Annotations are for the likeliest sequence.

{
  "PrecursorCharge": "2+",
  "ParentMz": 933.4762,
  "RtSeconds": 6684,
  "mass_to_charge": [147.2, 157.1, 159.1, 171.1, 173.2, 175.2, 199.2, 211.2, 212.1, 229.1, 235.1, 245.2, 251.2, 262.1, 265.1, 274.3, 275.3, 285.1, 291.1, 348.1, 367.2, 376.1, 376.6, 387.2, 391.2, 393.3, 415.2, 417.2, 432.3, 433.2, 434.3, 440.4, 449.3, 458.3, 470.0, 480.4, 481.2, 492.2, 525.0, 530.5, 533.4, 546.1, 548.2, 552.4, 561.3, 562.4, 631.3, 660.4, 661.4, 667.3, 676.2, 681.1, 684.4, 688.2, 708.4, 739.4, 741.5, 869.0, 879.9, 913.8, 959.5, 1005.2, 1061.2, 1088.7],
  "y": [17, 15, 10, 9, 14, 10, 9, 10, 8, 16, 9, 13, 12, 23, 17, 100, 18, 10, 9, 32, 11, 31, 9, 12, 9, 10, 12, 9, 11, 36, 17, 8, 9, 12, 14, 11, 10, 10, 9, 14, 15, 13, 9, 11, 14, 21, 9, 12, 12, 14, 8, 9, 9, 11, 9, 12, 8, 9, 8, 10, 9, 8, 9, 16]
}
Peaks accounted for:
147.2  y1
262.1  y2
561.3  y4
660.4  y5
229.1  b2
376.1  b3
433.2  b4
546.1  b5
959.5  y8-H2O
415.2  b4-H2O
348.1  a3
159.1  W immonium
Top candidate: (ac)-ADFGISAGQFVAVIWDK
P(correct): 99%
Elemental formula: C88H128N20O25 | Theoretical neutral mass: 1864.9360 Da | Precursor error: +1.0 ppm | Precursor neutral mass: 1864.938 Da

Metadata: The proteins were cleaved with trypsin. Peptide fragmentation: HCD. MS2 resolution: low (0.5 m/z tolerance).